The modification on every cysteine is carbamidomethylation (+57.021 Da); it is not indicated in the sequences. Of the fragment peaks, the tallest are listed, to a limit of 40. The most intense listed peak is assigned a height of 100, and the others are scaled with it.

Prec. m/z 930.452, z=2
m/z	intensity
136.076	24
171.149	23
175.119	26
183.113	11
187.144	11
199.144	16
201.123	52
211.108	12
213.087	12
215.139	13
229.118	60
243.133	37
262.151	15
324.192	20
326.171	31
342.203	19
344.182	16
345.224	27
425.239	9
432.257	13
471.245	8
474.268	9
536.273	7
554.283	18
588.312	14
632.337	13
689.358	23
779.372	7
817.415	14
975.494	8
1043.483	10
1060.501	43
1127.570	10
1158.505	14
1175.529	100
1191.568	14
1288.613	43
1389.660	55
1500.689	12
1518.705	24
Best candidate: EVLETIDENQTNEGLR
Confidence: confident
Elemental formula: C76H126N22O32
Calculated mass: 1858.8908 Da
Bonds covered: 12 of 15
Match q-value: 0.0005
Neutral mass: 1858.889 Da
Order taken from the database: E1-V2, E8-N9, G14-L15
Marked peaks: 175.119 [y1], 187.144 [internal TI-CO], 201.123 [a2], 211.108 [b2-H2O], 215.139 [internal TI], 229.118 [b2], 243.133 [internal LE], 324.192 [b3-H2O], 326.171 [internal LET-H2O], 342.203 [b3], 344.182 [internal LET], 345.224 [y3], 471.245 [b4], 474.268 [y4], 554.283 [b5-H2O], 588.312 [y5], 689.358 [y6], 817.415 [y7], 1043.483 [b9], 1060.501 [y9], 1158.505 [y10-NH3], 1175.529 [y10], 1288.613 [y11], 1389.660 [y12], 1500.689 [y13-H2O], 1518.705 [y13]

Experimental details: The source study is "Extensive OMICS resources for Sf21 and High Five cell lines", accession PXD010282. Species in the dataset: Spodoptera frugiperda and Trichoplusia ni. The sample: strain: Sf21; material: cells; extract: tryptic peptides, high pH reversed-phase prefractionated; method: MaxQuant Andromeda peak list, HCD FTMS. Digestion was done with trypsin. Processing: isotope clusters collapsed and converted to charge 1; other peaks left as measured.